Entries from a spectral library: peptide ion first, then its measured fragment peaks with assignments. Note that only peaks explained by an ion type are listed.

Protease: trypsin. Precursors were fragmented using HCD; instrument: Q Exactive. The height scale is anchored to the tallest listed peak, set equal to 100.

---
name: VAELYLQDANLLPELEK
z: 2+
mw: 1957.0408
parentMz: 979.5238
productMz: [102.055, 129.102, 130.086, 136.075, 143.118, 147.113, 171.112, 201.086, 215.138, 227.102, 243.133, 249.159, 258.145, 276.155, 277.154, 300.155, 314.170, 340.185, 357.176, 385.244, 389.238, 413.238, 414.196, 469.227, 477.233, 576.299, 615.333, 728.415]
rel: [6, 9, 6, 53, 15, 17, 49, 13, 9, 20, 14, 12, 10, 9, 20, 53, 23, 12, 5, 7, 19, 17, 7, 11, 12, 7, 100, 16]
ann: ["E immonium", "y1-H2O", "y1-NH3", "Y immonium", "a2", "y1", "b2", "internal-AE", "internal-EL-CO", "internal-PE", "internal-EL", "internal-LY-CO", "y2-H2O", "y2", "internal-LY", "b3", "internal-AEL", "internal-LPE", "internal-LQD", "a4", "y3", "b4", "internal-DANL", "internal-PELE", "internal-AELY", "b5", "y5", "y6"]
Reliability: secure

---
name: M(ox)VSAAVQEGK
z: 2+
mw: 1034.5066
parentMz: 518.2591
productMz: [129.102, 183.111, 204.134, 212.101, 219.115, 228.133, 230.113, 247.111, 258.108, 315.165, 333.175, 334.141, 443.222, 444.205, 461.233, 486.258, 560.304, 631.337, 702.370, 789.406]
rel: [11, 10, 16, 5, 100, 9, 11, 24, 7, 13, 11, 5, 8, 13, 15, 5, 11, 12, 11, 35]
ann: ["y1-H2O", "b2-CH4SO", "y2", "internal-SAA-H2O", "a2", "internal-VQ", "internal-SAA", "b2", "internal-QE", "y3-H2O", "y3", "b3", "y4-H2O", "y4-NH3", "y4", "precursor-CH4SO++", "y5", "y6", "y7", "y8"]
Reliability: secure